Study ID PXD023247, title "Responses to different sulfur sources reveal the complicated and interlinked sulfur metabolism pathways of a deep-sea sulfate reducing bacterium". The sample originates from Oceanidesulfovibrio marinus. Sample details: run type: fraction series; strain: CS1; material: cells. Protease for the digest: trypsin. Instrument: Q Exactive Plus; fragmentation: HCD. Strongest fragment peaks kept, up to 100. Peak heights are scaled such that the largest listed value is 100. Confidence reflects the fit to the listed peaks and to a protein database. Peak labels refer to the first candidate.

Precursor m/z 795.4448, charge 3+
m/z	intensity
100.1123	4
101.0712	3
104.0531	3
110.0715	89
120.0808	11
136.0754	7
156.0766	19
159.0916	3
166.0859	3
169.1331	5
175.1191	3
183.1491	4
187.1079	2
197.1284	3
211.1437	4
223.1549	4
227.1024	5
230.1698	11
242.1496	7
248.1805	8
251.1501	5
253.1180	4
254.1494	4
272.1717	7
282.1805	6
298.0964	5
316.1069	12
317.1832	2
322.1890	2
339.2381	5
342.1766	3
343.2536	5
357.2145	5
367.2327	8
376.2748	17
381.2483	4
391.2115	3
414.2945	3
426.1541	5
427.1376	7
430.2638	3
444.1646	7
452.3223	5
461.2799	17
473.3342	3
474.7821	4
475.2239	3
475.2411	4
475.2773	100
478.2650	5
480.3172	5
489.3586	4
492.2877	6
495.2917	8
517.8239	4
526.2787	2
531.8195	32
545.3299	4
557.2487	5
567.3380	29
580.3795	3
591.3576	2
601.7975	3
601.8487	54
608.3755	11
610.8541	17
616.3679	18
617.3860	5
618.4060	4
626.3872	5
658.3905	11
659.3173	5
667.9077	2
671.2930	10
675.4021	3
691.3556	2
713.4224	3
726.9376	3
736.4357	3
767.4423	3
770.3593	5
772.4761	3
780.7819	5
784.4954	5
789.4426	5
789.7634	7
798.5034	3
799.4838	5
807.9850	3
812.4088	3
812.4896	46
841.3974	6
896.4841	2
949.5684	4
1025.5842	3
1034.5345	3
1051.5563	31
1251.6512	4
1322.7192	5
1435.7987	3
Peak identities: 101.07 = imm. Q; 104.05 = imm. M; 110.07 = imm. H; 156.08 = y1; 169.13 = internal PV-CO; 183.15 = internal LP-CO; 197.13 = internal PV; 211.14 = internal LP; 223.15 = internal HI-CO; 230.17 = cleaved tag; 242.15 = internal IQ; 251.15 = internal HI; 282.18 = internal PLA; 298.10 = y2-H2O; 316.11 = y2; 322.19 = internal HIA; 343.25 = b1; 381.25 = internal PLAV; 414.29 = b2; 426.15 = y3-H2O; 427.14 = y3-NH3; 444.16 = y3; 475.28 = b7^2; 495.29 = internal PLAVN; 531.82 = b8^2; 545.33 = b3; 557.25 = y4; 567.34 = b9^2; 601.85 = b10-H2O^2; 608.38 = internal PLAVNI; 610.85 = b10^2; 616.37 = b4; 658.39 = b11-H2O^2; 671.29 = y5; 713.42 = b5; 770.36 = y6; 784.50 = a6; 789.44 = p-H2O^3; 789.76 = p-NH3^3; 807.99 = b14^2; 812.49 = b6; 841.40 = y7; 1251.65 = y11
Top candidate: [TMT6plex]-IAMAPVHIASLPLAVNIQC[Carbamidomethyl]H (very high)
PTMs: a TMT 6/10/11-plex tag on the N-terminus and carbamidomethylation on C19 | Chemical formula: C104[13C]4H179N28[15N]O27S2 | Monoisotopic mass: 2383.3071 Da | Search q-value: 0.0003 | Measured neutral mass: 2383.313 Da